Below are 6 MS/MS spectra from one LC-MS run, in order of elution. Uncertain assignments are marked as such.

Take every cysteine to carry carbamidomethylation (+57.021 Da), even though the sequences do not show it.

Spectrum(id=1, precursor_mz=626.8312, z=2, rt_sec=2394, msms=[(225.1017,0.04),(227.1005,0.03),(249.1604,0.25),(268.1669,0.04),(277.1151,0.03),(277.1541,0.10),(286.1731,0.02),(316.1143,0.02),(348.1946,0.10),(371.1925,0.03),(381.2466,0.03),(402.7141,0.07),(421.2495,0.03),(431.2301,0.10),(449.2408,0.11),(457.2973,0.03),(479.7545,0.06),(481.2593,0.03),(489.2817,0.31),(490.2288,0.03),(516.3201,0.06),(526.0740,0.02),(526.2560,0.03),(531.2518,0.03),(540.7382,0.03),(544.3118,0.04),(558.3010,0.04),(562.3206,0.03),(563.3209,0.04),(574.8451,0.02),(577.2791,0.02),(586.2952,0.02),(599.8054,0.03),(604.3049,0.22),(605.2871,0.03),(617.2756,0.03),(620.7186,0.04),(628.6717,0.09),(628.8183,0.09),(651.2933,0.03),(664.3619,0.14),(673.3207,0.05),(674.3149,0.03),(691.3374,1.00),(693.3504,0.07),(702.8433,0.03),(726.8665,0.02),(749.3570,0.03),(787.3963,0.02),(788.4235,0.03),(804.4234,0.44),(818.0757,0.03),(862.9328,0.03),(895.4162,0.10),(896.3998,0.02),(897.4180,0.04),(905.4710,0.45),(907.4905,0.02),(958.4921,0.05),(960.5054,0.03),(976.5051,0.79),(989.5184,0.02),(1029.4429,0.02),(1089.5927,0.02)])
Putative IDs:
1) YIATLSN[Deamidated]SNIR [98%]
Ion assignments: 691.3374 y6, 976.5051 y9, 905.4710 y8, 804.4234 y7, 489.2817 y4, 249.1604 a2, 604.3049 y5, 449.2408 b4, 277.1541 b2, 348.1946 b3, 431.2301 b4-H2O, 402.7141 y7(2+), 479.7545 y9-H2O(2+), 673.3207 y6-H2O, 958.4921 y9-H2O, 544.3118 b5-H2O, 674.3149 y6-NH3, 562.3206 b5, 1089.5927 y10, 586.2952 y5-H2O, 787.3963 y7-NH3

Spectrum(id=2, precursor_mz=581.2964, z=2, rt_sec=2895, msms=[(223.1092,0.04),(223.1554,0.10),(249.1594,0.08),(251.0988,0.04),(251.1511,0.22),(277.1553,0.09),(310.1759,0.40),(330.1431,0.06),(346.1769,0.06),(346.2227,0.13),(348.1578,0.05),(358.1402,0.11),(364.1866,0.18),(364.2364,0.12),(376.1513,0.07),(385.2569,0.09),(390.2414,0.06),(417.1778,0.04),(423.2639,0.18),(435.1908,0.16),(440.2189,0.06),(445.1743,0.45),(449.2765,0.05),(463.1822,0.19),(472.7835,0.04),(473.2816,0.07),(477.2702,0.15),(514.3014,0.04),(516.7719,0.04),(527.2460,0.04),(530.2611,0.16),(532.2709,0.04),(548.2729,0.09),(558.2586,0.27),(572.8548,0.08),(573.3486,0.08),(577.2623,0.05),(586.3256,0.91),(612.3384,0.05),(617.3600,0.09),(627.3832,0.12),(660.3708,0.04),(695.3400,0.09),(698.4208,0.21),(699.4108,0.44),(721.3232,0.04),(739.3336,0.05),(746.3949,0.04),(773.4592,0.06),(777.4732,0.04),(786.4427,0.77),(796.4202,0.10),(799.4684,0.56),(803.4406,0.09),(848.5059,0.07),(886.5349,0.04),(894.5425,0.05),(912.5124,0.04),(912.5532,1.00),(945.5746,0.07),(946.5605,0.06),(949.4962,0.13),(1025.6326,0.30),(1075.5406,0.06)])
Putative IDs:
1) [Glu->pyro-Glu]-ETYSIYIYK [65%]
Ion assignments: 586.3256 y4, 786.4427 y6, 445.1743 b4-H2O, 699.4108 y5, 310.1759 y2, 558.2586 b5-H2O, 463.1822 b4, 364.1866 int(YSI), 423.2639 y3, 435.1908 a4, 477.2702 int(SIYI), 949.4962 y7, 358.1402 b3-H2O, 277.1553 int(IY), 249.1594 int(IY-CO), 376.1513 b3, 346.1769 int(YSI-H2O), 390.2414 int(IYI), 440.2189 int(YIY), 739.3336 b6, 348.1578 a3, 721.3232 b6-H2O, 516.7719 y8-H2O(2+)

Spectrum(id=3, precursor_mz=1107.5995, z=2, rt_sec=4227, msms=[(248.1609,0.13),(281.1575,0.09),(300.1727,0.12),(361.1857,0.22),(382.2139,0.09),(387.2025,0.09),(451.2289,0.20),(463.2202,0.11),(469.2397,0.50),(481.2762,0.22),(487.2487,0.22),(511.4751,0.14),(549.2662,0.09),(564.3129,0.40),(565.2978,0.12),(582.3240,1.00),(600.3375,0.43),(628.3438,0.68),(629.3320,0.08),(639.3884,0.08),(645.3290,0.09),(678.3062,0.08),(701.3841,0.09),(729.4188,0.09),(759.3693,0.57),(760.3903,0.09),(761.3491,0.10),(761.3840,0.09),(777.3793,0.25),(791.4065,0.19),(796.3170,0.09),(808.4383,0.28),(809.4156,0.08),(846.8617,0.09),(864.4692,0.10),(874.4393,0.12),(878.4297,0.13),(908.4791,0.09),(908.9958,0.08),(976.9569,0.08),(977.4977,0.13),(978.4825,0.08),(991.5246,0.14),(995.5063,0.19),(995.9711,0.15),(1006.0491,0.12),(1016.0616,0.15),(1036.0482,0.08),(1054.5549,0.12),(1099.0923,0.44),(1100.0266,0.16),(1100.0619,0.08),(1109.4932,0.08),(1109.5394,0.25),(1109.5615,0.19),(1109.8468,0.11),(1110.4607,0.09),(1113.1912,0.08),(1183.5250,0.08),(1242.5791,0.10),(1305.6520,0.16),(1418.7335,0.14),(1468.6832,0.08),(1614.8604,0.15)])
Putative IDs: unknown

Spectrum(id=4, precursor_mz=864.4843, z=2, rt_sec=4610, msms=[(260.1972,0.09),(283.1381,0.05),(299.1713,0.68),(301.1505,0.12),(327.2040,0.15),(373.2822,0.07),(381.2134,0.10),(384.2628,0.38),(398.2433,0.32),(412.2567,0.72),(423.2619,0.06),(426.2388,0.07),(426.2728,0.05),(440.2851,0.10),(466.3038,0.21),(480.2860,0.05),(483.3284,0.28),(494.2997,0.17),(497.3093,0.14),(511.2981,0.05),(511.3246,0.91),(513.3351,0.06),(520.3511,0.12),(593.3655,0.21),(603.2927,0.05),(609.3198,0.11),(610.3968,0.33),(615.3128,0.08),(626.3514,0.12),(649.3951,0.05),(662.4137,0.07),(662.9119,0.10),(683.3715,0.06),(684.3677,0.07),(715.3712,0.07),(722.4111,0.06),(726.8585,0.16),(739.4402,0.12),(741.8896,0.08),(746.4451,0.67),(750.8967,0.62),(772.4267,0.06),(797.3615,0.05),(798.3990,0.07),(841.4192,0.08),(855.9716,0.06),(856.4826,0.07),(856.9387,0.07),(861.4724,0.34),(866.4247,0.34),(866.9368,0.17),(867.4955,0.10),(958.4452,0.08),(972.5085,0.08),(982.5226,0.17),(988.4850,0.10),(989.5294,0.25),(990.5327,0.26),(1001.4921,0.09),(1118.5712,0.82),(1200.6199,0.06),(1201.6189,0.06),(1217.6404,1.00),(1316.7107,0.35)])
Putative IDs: no confident match

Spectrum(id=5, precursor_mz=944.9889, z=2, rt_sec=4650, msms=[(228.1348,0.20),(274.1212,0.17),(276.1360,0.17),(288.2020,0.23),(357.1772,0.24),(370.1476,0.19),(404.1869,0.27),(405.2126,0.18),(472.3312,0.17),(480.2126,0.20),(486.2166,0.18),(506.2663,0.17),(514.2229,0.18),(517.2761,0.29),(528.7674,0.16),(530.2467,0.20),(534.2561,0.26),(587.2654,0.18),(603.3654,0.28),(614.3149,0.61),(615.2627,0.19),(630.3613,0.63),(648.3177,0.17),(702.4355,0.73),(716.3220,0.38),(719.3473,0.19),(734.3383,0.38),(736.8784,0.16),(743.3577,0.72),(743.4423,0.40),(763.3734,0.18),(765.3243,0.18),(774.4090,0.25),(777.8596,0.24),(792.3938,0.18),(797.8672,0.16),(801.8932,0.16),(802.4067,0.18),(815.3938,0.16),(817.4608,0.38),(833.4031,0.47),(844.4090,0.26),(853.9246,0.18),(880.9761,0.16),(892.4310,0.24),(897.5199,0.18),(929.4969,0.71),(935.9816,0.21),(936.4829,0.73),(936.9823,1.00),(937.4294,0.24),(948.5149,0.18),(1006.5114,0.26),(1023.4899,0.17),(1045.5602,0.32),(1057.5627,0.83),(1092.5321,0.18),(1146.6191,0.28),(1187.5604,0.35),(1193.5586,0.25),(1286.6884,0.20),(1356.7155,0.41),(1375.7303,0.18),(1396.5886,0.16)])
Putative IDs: no peptide assigned

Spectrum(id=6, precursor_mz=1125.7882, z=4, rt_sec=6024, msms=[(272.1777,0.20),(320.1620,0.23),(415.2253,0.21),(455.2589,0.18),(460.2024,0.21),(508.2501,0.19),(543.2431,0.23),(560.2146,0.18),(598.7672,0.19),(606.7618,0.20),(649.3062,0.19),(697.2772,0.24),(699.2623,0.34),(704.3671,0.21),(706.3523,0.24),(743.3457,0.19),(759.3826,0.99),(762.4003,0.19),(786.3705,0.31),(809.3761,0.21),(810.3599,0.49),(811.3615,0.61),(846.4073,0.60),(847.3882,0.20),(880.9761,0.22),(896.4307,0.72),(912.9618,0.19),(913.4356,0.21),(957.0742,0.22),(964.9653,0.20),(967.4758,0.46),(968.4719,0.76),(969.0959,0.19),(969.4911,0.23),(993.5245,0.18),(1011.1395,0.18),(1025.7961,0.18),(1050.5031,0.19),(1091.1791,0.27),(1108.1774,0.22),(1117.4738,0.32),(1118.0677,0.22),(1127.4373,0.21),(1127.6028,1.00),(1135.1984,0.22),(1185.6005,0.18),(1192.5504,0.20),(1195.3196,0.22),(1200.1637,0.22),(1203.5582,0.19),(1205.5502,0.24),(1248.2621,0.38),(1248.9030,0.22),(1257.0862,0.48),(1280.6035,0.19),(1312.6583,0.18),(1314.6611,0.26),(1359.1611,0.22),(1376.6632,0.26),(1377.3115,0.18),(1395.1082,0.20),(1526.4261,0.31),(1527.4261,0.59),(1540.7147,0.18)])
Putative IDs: no peptide assigned

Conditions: The sample originates from Adineta vaga. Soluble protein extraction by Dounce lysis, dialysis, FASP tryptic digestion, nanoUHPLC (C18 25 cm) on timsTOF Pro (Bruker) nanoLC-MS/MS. Conditions of this sample: material: whole animal soluble protein extract. enzyme=trypsin. Measured on timsTOF Pro.